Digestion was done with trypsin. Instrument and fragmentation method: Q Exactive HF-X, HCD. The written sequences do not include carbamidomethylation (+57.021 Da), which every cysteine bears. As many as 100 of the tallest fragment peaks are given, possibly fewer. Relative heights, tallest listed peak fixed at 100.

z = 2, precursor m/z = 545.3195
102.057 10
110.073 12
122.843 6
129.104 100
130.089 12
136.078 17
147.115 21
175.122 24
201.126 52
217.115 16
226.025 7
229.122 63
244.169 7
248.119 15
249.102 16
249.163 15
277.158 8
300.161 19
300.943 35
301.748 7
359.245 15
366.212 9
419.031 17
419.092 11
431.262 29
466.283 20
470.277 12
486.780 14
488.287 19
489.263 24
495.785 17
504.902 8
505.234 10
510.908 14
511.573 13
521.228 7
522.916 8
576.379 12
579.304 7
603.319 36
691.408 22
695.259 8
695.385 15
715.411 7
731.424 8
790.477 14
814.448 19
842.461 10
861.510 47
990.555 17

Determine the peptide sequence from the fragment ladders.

The 2+ precursor ion, m/z 545.3195, has neutral mass 1088.624 Da.

With water plus a proton (19.018) as the starting point, the y ladder from the C-terminus reads:
y1 147.115: +128.097 = K
y? 576.379: +429.264 = unidentified residues
y? 691.408: +115.029 = D
y? 790.477: +99.069 = V
y? 861.510: +71.033 = A
y? 990.555: +129.045 = E
From the last y ion up to MH+: 99.08 = V

b ladder, read from the N-terminal end, beginning with a proton (1.007):
b2 229.122: +228.115 = a gap that fits D + L/I, or E + V (order open)
b3 300.161: +71.039 = A

These steps get as far as VEAVD<gap 429.264>K, leaving the gaps open.

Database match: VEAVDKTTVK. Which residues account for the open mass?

KTTV accounts for the 429.264 gap (calc. 429.259).
Whole peptide: calculated 1088.608 Da, measured 1088.624.

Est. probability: 0.99
Peaks accounted for:
129.104 → y1-H2O
229.122 → b2
201.126 → a2
861.510 → y8
431.262 → y8^2
691.408 → y6
147.115 → y1
300.161 → b3
990.555 → y9
495.785 → y9^2
790.477 → y7
486.780 → y9-H2O^2
576.379 → y5
130.089 → y1-NH3
102.057 → imm(E)